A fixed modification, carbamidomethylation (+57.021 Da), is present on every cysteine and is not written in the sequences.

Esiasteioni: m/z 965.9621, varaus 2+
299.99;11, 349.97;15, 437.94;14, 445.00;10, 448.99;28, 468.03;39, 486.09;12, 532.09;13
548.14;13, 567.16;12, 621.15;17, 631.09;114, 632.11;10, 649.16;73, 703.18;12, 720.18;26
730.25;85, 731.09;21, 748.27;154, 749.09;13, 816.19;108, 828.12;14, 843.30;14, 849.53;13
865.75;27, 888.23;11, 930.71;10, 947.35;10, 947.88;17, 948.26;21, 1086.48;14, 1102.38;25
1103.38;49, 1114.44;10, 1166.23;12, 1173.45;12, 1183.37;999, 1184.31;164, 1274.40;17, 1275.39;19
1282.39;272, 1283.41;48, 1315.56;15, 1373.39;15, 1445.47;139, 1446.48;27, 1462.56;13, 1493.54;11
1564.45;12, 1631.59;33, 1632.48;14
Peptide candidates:
* SLVWYVPENFEEAGYK (high)
Modified residues: none | Molecular formula: C92H127N19O27 | Theoretical neutral mass: 1929.9149 Da | Mass error: -2.7 ppm | Bonds covered: 8 of 15 | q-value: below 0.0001 | Observed mass: 1929.910 Da
Assigned peaks: 1183.37 -> y10 | 1282.39 -> y11 | 1184.31 -> y10 isotope | 748.27 -> b6 | 1445.47 -> y12 | 631.09 -> b5-H2O | 816.19 -> y13^2 | 730.25 -> b6-H2O | 649.16 -> b5 | 1283.41 -> y11 isotope | 468.03 -> b4-H2O | 1631.59 -> y13 | 1446.48 -> y12 isotope | 865.75 -> y14^2 | 720.18 -> a6 | 731.09 -> b6-H2O isotope | 1632.48 -> y13 isotope | 843.30 -> y7 | 749.09 -> b6 isotope | 567.16 -> y5 | 1493.54 -> b12 | 632.11 -> b5-H2O isotope

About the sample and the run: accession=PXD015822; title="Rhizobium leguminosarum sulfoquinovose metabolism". Source species: Rhizobium cf. leguminosarum. Sample details: material: whole cell lysate; treatment: sulfoquinovose. Cleaved with trypsin. Instrument used: LTQ Orbitrap Elite. Fragmentation used: CID. Expect fragment mass errors of up to 0.5 m/z.